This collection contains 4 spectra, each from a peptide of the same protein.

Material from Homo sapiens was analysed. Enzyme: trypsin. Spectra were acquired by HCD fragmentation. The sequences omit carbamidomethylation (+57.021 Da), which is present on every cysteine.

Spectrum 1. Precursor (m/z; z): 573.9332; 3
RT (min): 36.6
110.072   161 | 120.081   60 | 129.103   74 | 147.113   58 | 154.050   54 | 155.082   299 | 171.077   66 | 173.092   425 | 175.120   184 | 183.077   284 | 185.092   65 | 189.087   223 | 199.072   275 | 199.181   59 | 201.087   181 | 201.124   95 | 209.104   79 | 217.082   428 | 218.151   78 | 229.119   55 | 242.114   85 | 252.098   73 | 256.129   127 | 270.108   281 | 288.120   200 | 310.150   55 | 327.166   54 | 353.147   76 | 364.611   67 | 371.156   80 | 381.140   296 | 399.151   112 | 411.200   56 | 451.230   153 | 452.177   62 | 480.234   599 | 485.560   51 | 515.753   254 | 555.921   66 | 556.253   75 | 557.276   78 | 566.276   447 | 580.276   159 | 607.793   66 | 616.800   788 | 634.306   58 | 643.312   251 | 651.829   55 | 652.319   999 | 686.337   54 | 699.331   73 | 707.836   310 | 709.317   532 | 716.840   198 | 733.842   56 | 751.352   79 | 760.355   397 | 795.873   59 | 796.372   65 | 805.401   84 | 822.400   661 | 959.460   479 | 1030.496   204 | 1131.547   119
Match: EASEATTAHLEEFQ(+0.98)R (confident)
Peak labels:
110.072   161 = imm. H | 120.081   60 = imm. F | 129.103   74 = ? | 147.113   58 = ? | 154.050   54 = ? | 155.082   299 = ? | 171.077   66 = ? | 173.092   425 = a_2 | 175.120   184 = y_1 | 183.077   284 = b_2-H2O | 185.092   65 = ? | 189.087   223 = SE-CO internal | 199.072   275 = SE-H2O internal | 199.181   59 = ? | 201.087   181 = b_2 | 201.124   95 = ? | 209.104   79 = AH internal | 217.082   428 = SE internal | 218.151   78 = ? | 229.119   55 = ? | 242.114   85 = ? | 252.098   73 = ? | 256.129   127 = ? | 270.108   281 = b_3-H2O | 288.120   200 = b_3 | 310.150   55 = TAH internal | 327.166   54 = ? | 353.147   76 = ? | 364.611   67 = ? | 371.156   80 = ? | 381.140   296 = ? | 399.151   112 = b_4-H2O | 411.200   56 = TTAH internal | 451.230   153 = y_3 | 452.177   62 = ? | 480.234   599 = y_7++ | 485.560   51 = ? | 515.753   254 = y_8++ | 555.921   66 = ? | 556.253   75 = ? | 557.276   78 = y_9-H2O++ | 566.276   447 = y_9++ | 580.276   159 = y_4 | 607.793   66 = y_10-H2O++ | 616.800   788 = y_10++ | 634.306   58 = ? | 643.312   251 = y_11-H2O++ | 651.829   55 = ? | 652.319   999 = y_11++ | 686.337   54 = ? | 699.331   73 = ? | 707.836   310 = y_12-H2O++ | 709.317   532 = y_5 | 716.840   198 = y_12++ | 733.842   56 = ? | 751.352   79 = y_13-H2O++ | 760.355   397 = y_13++ | 795.873   59 = y_14++ | 796.372   65 = y_14++ iso1 | 805.401   84 = ? | 822.400   661 = y_6 | 959.460   479 = y_7 | 1030.496   204 = y_8 | 1131.547   119 = y_9

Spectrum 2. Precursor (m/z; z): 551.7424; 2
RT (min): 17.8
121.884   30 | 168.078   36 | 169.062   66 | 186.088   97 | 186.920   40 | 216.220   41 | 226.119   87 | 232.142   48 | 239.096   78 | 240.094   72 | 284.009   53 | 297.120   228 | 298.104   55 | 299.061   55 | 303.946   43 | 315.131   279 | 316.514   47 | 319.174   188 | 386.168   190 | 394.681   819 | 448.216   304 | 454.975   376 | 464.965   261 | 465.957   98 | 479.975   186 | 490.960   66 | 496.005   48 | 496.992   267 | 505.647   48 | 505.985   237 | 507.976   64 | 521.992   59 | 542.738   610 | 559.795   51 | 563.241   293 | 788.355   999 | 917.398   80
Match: QGEPQDESGR (confident)
Peak labels:
121.884   30 = ? | 168.078   36 = b_2-H2O | 169.062   66 = b_2-NH3 | 186.088   97 = b_2 | 186.920   40 = ? | 216.220   41 = ? | 226.119   87 = PQ internal | 232.142   48 = y_2 | 239.096   78 = ? | 240.094   72 = ? | 284.009   53 = ? | 297.120   228 = b_3-H2O | 298.104   55 = b_3-NH3 | 299.061   55 = ? | 303.946   43 = ? | 315.131   279 = b_3 | 316.514   47 = ? | 319.174   188 = y_3 | 386.168   190 = y_7-NH3++ | 394.681   819 = y_7++ | 448.216   304 = y_4 | 454.975   376 = ? | 464.965   261 = ? | 465.957   98 = ? | 479.975   186 = ? | 490.960   66 = ? | 496.005   48 = ? | 496.992   267 = ? | 505.647   48 = ? | 505.985   237 = ? | 507.976   64 = ? | 521.992   59 = ? | 542.738   610 = precursor-H2O++ | 559.795   51 = ? | 563.241   293 = y_5 | 788.355   999 = y_7 | 917.398   80 = y_8

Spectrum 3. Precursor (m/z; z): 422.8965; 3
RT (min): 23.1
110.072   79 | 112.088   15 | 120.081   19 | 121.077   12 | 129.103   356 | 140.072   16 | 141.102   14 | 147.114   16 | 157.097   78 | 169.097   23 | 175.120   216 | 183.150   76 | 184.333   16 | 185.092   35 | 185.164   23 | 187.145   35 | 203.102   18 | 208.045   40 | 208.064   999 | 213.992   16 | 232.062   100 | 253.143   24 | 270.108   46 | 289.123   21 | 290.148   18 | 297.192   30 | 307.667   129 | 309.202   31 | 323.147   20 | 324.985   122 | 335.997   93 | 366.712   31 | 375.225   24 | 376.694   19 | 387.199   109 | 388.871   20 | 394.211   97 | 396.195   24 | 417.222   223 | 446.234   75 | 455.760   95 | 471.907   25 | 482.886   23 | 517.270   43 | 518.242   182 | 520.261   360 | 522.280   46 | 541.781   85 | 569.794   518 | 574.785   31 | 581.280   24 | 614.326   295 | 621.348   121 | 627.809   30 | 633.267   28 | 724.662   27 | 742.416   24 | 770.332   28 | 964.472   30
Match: KVIRHDMPDR (confident)
Peak labels:
110.072   79 = imm. H | 112.088   15 = imm. R-NH3 | 120.081   19 = ? | 121.077   12 = ? | 129.103   356 = ? | 140.072   16 = ? | 141.102   14 = ? | 147.114   16 = ? | 157.097   78 = ? | 169.097   23 = ? | 175.120   216 = y_1 | 183.150   76 = ? | 184.333   16 = ? | 185.092   35 = ? | 185.164   23 = ? | 187.145   35 = ? | 203.102   18 = ? | 208.045   40 = ? | 208.064   999 = ? | 213.992   16 = ? | 232.062   100 = ? | 253.143   24 = ? | 270.108   46 = ? | 289.123   21 = ? | 290.148   18 = y_2 | 297.192   30 = ? | 307.667   129 = ? | 309.202   31 = b_5-NH3++ | 323.147   20 = ? | 324.985   122 = ? | 335.997   93 = ? | 366.712   31 = b_6-NH3++ | 375.225   24 = b_6++ | 376.694   19 = ? | 387.199   109 = y_3 | 388.871   20 = ? | 394.211   97 = ? | 396.195   24 = ? | 417.222   223 = precursor-NH3+++ | 446.234   75 = ? | 455.760   95 = ? | 471.907   25 = ? | 482.886   23 = ? | 517.270   43 = ? | 518.242   182 = y_4 | 520.261   360 = y_8++ | 522.280   46 = IRHD internal | 541.781   85 = ? | 569.794   518 = y_9++ | 574.785   31 = ? | 581.280   24 = ? | 614.326   295 = ? | 621.348   121 = ? | 627.809   30 = ? | 633.267   28 = y_5 | 724.662   27 = ? | 742.416   24 = ? | 770.332   28 = y_6 | 964.472   30 = ?

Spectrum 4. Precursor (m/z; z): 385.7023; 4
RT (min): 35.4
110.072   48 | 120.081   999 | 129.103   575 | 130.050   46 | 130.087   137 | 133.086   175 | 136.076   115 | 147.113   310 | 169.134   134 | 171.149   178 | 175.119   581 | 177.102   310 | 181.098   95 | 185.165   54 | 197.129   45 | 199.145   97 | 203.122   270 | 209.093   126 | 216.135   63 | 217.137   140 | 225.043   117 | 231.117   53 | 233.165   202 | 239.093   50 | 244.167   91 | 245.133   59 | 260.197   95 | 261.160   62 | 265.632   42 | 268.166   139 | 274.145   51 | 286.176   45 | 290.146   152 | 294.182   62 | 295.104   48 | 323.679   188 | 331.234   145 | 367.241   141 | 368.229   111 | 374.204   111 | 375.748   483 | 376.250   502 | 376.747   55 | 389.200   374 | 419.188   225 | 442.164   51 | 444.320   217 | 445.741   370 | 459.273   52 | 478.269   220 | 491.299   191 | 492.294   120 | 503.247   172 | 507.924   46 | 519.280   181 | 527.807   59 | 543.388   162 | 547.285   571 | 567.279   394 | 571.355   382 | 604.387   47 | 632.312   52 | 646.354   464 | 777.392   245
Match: SKSAEFLMVKEDR (confident)
Peak labels:
110.072   48 = ? | 120.081   999 = imm. F | 129.103   575 = ? | 130.050   46 = ? | 130.087   137 = ? | 133.086   175 = ? | 136.076   115 = ? | 147.113   310 = ? | 169.134   134 = ? | 171.149   178 = ? | 175.119   581 = y_1 | 177.102   310 = ? | 181.098   95 = ? | 185.165   54 = ? | 197.129   45 = ? | 199.145   97 = ? | 203.122   270 = MV-CO internal | 209.093   126 = ? | 216.135   63 = b_2 | 217.137   140 = LM-CO internal | 225.043   117 = ? | 231.117   53 = MV internal | 233.165   202 = FL-CO internal | 239.093   50 = ? | 244.167   91 = ? | 245.133   59 = LM internal | 260.197   95 = ? | 261.160   62 = FL internal | 265.632   42 = y_4-NH3++ | 268.166   139 = ? | 274.145   51 = y_4++ | 286.176   45 = ? | 290.146   152 = y_2 | 294.182   62 = ? | 295.104   48 = ? | 323.679   188 = y_5++ | 331.234   145 = ? | 367.241   141 = ? | 368.229   111 = ? | 374.204   111 = b_4 | 375.748   483 = ? | 376.250   502 = ? | 376.747   55 = ? | 389.200   374 = y_6++ | 419.188   225 = y_3 | 442.164   51 = ? | 444.320   217 = ? | 445.741   370 = y_7++ | 459.273   52 = ? | 478.269   220 = ? | 491.299   191 = ? | 492.294   120 = ? | 503.247   172 = b_5 | 507.924   46 = ? | 519.280   181 = y_8++ | 527.807   59 = ? | 543.388   162 = ? | 547.285   571 = y_4 | 567.279   394 = ? | 571.355   382 = ? | 604.387   47 = ? | 632.312   52 = ? | 646.354   464 = y_5 | 777.392   245 = y_6

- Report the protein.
  Orofacial cleft 1 candidate gene 1 protein (OFCC1, Q8IZS5).

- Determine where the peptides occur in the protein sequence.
  SKSAEFLMVKEDR (19-31), KVIRHDMPDR (58-67), QGEPQDESGR (133-142), EASEATTAHLEEFQR (163-177).

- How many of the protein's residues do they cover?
  Residue count: 48 covered of 231 total (21%).